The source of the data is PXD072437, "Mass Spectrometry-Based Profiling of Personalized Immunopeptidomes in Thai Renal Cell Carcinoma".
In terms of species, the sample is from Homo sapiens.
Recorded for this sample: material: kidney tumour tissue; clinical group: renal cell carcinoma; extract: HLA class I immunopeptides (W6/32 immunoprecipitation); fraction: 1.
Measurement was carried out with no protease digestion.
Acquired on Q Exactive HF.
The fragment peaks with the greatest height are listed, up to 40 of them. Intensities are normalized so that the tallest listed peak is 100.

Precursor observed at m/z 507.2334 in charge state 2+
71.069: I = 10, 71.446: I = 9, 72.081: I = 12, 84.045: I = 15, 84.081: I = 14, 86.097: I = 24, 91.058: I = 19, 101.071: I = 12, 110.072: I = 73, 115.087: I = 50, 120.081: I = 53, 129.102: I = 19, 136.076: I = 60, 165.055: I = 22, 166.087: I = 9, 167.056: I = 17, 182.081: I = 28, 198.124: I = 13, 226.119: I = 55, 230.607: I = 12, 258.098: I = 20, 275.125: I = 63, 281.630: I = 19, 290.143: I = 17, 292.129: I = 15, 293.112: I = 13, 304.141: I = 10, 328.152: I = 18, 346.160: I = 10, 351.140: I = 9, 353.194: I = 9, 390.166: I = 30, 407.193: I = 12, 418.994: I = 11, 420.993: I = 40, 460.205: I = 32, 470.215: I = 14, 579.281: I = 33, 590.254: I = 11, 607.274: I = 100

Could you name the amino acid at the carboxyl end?
Tyrosine (Y).

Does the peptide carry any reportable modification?
No, none.

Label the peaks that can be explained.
{"y1 +Y": 182.081, "y3 +PQ": 407.193, "b2 +HH": 275.125, "b3 +A": 346.160, "b4 +N": 460.205, "b4^2": 230.607, "b5 +F": 607.274, "b5^2": 304.141, "y2-H2O": 292.129, "y2-NH3": 293.112, "y3-NH3": 390.166, "b3-H2O": 328.152, "a5": 579.281, "int. PQ-CO": 198.124, "int. PQ": 226.119, "int. HANF": 470.215, "immonium Q-NH3": 84.045, "immonium Q": 101.071, "immonium H": 110.072, "immonium F": 120.081, "immonium Y": 136.076}

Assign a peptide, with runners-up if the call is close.
HHANFPQY 95%